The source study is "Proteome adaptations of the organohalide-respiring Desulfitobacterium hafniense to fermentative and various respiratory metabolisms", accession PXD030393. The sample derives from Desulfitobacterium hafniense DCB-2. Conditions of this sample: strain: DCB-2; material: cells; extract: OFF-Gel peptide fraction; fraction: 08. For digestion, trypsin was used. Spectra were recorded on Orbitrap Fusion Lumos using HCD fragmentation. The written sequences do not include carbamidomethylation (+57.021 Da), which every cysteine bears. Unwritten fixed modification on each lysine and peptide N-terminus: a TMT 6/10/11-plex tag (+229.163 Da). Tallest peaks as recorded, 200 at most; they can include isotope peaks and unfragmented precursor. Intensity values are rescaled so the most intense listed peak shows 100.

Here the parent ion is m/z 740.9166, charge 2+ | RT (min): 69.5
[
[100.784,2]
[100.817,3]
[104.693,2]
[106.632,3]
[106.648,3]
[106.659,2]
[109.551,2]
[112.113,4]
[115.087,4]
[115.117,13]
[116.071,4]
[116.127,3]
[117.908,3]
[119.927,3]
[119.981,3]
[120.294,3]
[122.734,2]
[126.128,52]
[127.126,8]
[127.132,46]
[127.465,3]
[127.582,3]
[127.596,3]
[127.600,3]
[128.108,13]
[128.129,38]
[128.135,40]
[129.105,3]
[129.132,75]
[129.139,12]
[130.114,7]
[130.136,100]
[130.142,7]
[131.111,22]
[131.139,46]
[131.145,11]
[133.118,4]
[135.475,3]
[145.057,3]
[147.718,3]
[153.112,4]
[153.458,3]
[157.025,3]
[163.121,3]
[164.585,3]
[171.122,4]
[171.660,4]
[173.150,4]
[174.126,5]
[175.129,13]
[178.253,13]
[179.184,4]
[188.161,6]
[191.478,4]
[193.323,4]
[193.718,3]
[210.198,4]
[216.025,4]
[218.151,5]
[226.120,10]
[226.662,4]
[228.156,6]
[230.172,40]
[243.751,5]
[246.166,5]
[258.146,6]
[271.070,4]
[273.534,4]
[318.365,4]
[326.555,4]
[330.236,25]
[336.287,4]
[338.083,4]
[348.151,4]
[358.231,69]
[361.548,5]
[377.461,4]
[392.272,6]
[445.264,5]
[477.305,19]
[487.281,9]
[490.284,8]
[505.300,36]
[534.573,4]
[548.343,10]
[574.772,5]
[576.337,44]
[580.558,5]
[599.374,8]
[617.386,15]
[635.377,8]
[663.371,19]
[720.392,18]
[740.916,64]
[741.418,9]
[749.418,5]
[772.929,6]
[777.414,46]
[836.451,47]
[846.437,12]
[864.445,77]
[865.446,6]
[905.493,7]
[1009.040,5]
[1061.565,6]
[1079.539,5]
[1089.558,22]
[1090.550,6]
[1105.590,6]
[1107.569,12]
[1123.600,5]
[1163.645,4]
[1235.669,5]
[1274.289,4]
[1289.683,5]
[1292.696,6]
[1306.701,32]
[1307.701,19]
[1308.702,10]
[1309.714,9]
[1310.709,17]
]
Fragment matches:
617.386 → y3+
905.493 → y7+
1123.600 → y9+
358.231 → b1+
505.300 → b2+
576.337 → b3+
663.371 → b4+
720.392 → b5+
777.414 → b6+
864.445 → b7+
599.374 → y3-H2O+
1105.590 → y9-H2O+
846.437 → b7-H2O+
330.236 → a1+
477.305 → a2+
548.343 → a3+
635.377 → a4+
749.418 → a6+
836.451 → a7+
740.916 → prec++
230.172 → tag ion
126.128 → tag reporter
127.126 → tag reporter
127.132 → tag reporter
128.129 → tag reporter
128.135 → tag reporter
129.132 → tag reporter
129.139 → tag reporter
130.136 → tag reporter
130.142 → tag reporter
131.139 → tag reporter
131.145 → tag reporter
741.418 → prec++ 13C
865.446 → b7+ 13C
Suggested sequence: QFASGGSP(ox)QK, 75%